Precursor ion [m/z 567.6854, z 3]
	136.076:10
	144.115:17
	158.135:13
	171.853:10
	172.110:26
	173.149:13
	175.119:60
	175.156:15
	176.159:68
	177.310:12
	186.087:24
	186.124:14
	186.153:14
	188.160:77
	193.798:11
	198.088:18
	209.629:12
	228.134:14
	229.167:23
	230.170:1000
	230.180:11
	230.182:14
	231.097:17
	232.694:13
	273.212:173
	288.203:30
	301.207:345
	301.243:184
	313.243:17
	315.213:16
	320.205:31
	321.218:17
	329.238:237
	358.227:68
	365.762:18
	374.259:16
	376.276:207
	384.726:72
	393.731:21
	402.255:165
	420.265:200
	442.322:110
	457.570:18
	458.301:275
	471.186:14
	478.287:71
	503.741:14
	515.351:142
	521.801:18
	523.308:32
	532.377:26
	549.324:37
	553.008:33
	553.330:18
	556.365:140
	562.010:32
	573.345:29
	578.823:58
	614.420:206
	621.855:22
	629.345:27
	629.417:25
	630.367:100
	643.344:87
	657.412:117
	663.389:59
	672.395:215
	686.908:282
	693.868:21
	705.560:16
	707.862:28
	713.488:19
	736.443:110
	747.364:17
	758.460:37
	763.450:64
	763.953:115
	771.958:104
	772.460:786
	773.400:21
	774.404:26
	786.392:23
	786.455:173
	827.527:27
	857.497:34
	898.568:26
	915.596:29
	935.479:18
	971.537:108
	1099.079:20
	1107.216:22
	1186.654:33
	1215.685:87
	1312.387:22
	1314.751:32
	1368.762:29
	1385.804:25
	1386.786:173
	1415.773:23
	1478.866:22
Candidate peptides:
- [TMT6plex]-VLNTEANVVRK[TMT6plex]: 0.99
PTMs: a TMT 6/10/11-plex tag on the N-terminus and a TMT 6/10/11-plex tag on K11
Molecular formula: C69[13C]8H135N19[15N]2O21
Calculated mass: 1700.0350 Da
Error: -0.4 ppm
Share of listed intensity explained: 47%
Bond coverage: 9 of 10
From protein: Sulfhydryl oxidase 1 (QSOX1, O00391)
Organism: Homo sapiens
Order not shown by the fragments: none
Fragment matches:
mz,ion
230.170,cleaved tag
301.243,a1
329.238,b1
365.762,y4++
376.276,y1
442.322,b2
458.301,y6++
515.351,y2-NH3
532.377,y2
556.365,b3
562.010,precursor-NH3+++
573.345,y8++
614.420,y3-NH3
621.855,y9-NH3++
629.417,a4
630.367,y9++
657.412,b4
663.389,b10++
686.908,y10++
713.488,y4-NH3
758.460,a5
786.455,b5
827.527,y5-NH3
857.497,b6
898.568,y6-NH3
915.596,y6
971.537,b7

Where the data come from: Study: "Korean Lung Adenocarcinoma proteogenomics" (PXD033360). Taxon: Homo sapiens. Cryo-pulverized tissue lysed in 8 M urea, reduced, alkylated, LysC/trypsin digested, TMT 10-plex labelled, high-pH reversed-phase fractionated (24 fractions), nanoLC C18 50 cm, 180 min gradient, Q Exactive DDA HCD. Sample details: material: lung tissue; clinical group: never-smoker lung adenocarcinoma without EGFR or ALK alteration; extract: tryptic peptides, high-pH reversed-phase fraction, global proteome; fraction: 10. The peptides come from proteins digested with trypsin. Instrument: Q Exactive (fragmentation by HCD).